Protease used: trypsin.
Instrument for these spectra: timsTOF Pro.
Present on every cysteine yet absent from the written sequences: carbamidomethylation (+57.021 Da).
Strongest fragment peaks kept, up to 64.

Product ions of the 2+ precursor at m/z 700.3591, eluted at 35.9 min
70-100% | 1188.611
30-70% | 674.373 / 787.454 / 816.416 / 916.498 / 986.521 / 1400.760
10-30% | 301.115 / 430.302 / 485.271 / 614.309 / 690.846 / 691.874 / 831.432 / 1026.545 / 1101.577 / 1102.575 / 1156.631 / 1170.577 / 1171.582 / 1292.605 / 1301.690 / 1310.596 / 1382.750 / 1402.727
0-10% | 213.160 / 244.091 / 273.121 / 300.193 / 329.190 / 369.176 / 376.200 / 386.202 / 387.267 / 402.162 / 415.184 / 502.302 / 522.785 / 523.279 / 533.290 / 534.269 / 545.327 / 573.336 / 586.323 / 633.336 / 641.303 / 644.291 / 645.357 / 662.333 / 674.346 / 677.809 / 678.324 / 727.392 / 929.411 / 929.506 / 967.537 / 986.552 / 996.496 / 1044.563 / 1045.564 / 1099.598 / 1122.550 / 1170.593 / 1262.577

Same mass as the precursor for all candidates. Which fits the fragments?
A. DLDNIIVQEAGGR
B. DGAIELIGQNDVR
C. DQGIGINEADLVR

C, peptide DQGIGINEADLVR.

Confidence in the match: almost certain, 99%
Annotated peaks: 244.09 b2 | 273.12 a3 | 301.12 b3 | 387.27 y3 | 485.27 y4-NH3 | 502.30 y4 | 573.34 y5 | 816.42 y7 | 929.51 y8 | 986.52 y9 | 1099.60 y10 | 1156.63 y11